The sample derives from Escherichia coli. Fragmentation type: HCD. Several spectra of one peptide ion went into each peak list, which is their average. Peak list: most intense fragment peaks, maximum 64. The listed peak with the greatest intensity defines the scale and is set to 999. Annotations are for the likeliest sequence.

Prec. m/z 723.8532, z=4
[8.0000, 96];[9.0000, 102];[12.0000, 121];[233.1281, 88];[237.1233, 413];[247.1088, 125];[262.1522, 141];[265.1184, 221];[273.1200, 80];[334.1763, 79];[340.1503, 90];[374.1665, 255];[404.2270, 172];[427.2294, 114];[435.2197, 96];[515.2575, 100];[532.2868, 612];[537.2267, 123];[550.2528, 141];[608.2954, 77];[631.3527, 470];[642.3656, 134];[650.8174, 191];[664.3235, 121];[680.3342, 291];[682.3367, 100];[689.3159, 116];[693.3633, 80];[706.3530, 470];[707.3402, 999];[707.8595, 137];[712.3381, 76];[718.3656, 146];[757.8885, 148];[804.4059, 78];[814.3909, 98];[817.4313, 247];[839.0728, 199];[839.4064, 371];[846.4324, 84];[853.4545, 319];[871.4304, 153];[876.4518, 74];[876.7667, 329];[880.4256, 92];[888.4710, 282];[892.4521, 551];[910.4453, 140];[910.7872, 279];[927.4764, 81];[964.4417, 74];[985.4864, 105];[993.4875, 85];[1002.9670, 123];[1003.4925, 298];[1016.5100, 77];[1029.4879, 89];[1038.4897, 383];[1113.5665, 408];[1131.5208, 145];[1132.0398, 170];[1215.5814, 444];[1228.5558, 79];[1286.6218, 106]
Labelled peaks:
m/z 404.2270: y3
m/z 532.2868: y4
m/z 631.3527: y5
m/z 817.4313: y6
m/z 888.4710: y7
m/z 1003.4925: y8
m/z 1215.5814: y10
m/z 608.2954: y10++
m/z 1286.6218: y11
m/z 712.3381: y12++
m/z 839.0728: y21+++
m/z 876.7667: y22+++
m/z 910.4453: y23+++
m/z 265.1184: b2
m/z 1228.5558: b10
m/z 839.4064: b14++
m/z 1002.9670: b17++
m/z 1038.4897: b18++
m/z 1131.5208: b19++
m/z 515.2575: y4-NH3
m/z 871.4304: y7-NH3
m/z 985.4864: y8-H2O
m/z 247.1088: b2-H2O
m/z 1029.4879: b18-H2O++
m/z 237.1233: a2
m/z 910.7872: y23+++ 13C
m/z 1132.0398: b19++ 13C
ID: YTITFSRDEDKLHAPDN[Deamidated]AWVQQTR 99%
PTMs: deamidation on N17 | Formula: C127H190N36O42 | Calculated monoisotopic mass: 2891.3838 Da | Cleavages seen: 13 of 23 | Protein match: Glucans biosynthesis protein G (mdoG, P33136) | Location: 383-406 | Order not fixed by the main ion series: T4-D10, K11-L12, P15-D16, Q22-R24